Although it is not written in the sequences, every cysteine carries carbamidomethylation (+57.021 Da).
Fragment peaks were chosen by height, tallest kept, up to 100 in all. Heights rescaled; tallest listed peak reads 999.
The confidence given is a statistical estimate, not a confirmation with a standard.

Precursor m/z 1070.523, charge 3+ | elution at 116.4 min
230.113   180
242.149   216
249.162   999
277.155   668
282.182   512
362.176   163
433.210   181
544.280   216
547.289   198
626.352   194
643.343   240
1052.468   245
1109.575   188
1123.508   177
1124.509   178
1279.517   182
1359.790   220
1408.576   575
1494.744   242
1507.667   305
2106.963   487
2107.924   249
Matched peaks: 249.162 [a2] | 277.155 [b2] | 282.182 [internal IAP] | 433.210 [internal AFDV] | 544.280 [internal PIAFD] | 643.343 [internal PIAFDV] | 1279.517 [y11] | 1408.576 [y12] | 1507.667 [y13] | 2106.963 [y19]
Proposed peptide: YIAPIAFDVIPFAGNLVEDGDNETDEEKK (low, 60%)
Neutral mass: 3208.547 Da

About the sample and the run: Source organism: Microbacterium sp. Sample details: strain: HG3. Digested with trypsin. Acquisition instrument: Q Exactive HF.